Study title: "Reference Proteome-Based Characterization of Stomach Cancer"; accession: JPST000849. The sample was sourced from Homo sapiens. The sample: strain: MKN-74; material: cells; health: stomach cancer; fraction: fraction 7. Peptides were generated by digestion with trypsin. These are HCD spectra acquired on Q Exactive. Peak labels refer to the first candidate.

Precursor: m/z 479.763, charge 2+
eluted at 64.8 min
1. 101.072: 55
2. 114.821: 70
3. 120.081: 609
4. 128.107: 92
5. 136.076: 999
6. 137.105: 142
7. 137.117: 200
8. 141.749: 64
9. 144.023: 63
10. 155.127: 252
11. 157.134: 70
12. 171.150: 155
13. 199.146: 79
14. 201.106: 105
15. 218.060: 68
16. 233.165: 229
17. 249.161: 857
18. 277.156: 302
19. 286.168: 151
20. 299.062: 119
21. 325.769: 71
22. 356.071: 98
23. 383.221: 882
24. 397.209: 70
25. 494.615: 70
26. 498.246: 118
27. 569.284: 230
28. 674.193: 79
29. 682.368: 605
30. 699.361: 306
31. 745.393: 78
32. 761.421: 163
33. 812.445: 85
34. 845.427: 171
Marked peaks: 155.127 is y(1), 286.168 is y(2), 383.221 is y(3), 498.246 is y(4), 569.284 is y(5), 682.368 is y(6), 845.427 is y(7), 277.156 is b(2), 137.117 is y(1)-18, 249.161 is a(2), 397.209 is LADP internal, 136.076 is imm(Y)
Best candidate: LYLADPMK[Label:13C(6)15N(2)]
Reliability: 99%
Mods: a heavy SILAC label on K8 | Molecular formula: C38[13C]6H71N7[15N]2O12S | Matched intensity: 63% | Bond coverage: 7 of 7 | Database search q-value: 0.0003 | Stretches of unproven order: none